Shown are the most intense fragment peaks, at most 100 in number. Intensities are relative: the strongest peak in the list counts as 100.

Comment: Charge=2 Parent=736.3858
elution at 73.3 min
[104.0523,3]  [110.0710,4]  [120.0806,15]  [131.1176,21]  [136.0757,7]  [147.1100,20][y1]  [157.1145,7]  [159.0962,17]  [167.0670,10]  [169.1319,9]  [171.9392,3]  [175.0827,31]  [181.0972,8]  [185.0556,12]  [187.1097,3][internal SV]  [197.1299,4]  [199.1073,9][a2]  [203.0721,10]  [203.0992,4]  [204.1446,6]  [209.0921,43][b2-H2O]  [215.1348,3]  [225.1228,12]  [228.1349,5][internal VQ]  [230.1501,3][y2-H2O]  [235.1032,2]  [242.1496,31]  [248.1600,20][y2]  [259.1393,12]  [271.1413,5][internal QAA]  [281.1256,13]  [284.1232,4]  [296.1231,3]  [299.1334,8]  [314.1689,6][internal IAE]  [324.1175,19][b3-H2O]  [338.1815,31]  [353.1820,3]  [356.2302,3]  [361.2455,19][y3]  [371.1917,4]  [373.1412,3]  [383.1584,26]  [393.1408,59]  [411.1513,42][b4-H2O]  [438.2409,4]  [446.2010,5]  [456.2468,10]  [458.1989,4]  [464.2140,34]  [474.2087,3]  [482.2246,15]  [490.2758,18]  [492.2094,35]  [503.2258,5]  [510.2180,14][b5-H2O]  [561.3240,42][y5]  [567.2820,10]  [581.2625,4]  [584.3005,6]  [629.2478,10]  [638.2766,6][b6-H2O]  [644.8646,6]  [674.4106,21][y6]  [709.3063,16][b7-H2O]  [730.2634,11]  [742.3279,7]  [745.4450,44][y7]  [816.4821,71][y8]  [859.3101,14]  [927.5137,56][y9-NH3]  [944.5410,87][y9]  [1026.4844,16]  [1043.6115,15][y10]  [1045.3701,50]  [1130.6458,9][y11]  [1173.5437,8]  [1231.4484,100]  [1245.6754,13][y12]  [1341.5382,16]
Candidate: EPDSVQAAIAELTK
ID confidence: secure
Backbone bonds with an ion: 11 of 13
From protein: 2,4-dienoyl-CoA reductase [(3E)-enoyl-CoA-producing], mitochondrial (DECR1, A0AAD8GFF5)
Residues: 126-139

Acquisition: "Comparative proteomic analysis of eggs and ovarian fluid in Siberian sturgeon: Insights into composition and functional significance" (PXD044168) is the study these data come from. Sample origin: Acipenser baerii. Comparative proteomic study of eggs and ovarian fluid collected from the same five hormonally stimulated Siberian sturgeon females in the spawning season. The aim was to characterise the protein composition of both materials and identify differentially abundant proteins and their functions. Protein digestion was performed with trypsin. Spectra from Orbitrap Exploris 480.